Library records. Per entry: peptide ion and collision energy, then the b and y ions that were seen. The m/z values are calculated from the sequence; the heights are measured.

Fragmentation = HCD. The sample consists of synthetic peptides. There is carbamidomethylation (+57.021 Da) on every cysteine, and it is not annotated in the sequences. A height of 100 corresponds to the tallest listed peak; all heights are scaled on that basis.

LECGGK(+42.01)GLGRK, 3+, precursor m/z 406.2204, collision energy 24
147.113 1 y1
243.134 12 b2
350.727 1 y6++
360.235 4 y3
379.238 3 y7++
403.165 1 b3
407.748 19 y8++
473.319 2 y4
487.764 100 y9++
530.341 10 y5
552.285 38 y10++
757.468 2 y7
814.489 4 y8

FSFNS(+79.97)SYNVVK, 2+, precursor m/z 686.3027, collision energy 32
147.113 100 y1
235.108 74 b2
246.181 74 y2
345.250 27 y3
459.293 39 y4
569.252 33 y9++
622.356 29 y5
709.388 45 y6
876.386 32 y7
990.429 30 y8
1137.498 31 y9

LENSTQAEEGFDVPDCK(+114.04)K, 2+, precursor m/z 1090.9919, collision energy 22
549.281 13 y3
673.315 14 b6
744.352 8 b7
761.361 100 y5
860.429 23 y6
873.395 10 b8
912.907 8 y15++
969.929 26 y16++
975.456 19 y7
1002.437 10 b9
1017.939 9 b17++
1179.546 28 y9
1206.527 6 b11
1308.589 17 y10
1321.554 22 b12
1420.623 33 b13
1437.631 9 y11
1508.669 22 y12
1636.727 7 y13

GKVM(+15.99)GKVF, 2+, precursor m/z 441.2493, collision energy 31
166.086 93 y1
186.124 100 b2
265.155 16 y2
285.192 32 b3
358.710 22 b7++
432.228 46 b4
450.271 21 y4
489.249 8 b5
597.307 25 y5
617.344 40 b6
696.375 28 y6
716.412 8 b7

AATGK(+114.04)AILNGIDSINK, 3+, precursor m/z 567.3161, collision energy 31
131.081 16 y2++
143.081 42 b2
147.113 38 y1
244.129 18 b3
261.156 41 y2
364.208 7 b7++
374.240 14 y3
461.272 30 y4
543.289 15 b5
576.299 100 y5
614.326 20 b6
689.383 20 y6
700.399 16 y12++
720.396 12 b14++
727.410 31 b7
728.910 26 y13++
746.404 70 y7
779.433 26 y14++
840.494 12 b8
860.447 78 y8
973.531 38 y9
1011.558 9 b10
1086.615 13 y10
1157.652 14 y11

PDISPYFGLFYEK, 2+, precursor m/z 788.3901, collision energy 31
147.113 4 y1
213.087 100 b2
276.155 6 y2
326.171 31 b3
413.203 25 b4
439.219 11 y3
510.256 2 b5
582.292 7 y9++
586.287 17 y4
625.808 2 y10++
673.319 2 b6
699.371 5 y5
756.393 18 y6
877.409 2 b8
903.461 19 y7
990.493 3 b9
1066.524 10 y8
1137.562 1 b10
1163.577 77 y9
1250.609 36 y10
1363.693 8 y11
1478.720 6 y12

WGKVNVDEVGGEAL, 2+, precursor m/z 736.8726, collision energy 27
132.102 38 y1
203.139 100 y2
332.182 8 y3
372.203 15 b3
389.203 6 y4
400.208 5 b7++
446.225 30 y5
464.730 11 b8++
471.271 25 b4
514.264 10 b9++
542.775 12 b10++
545.293 24 y6
571.285 19 b11++
585.314 16 b5
635.807 66 b12++
671.325 41 b13++
684.383 49 b6
789.362 8 y8
799.410 24 b7
928.452 47 b8
1027.521 93 b9
1084.542 28 b10
1141.564 26 b11
1229.637 5 y12
1270.606 56 b12
1286.659 10 y13
1341.643 17 b13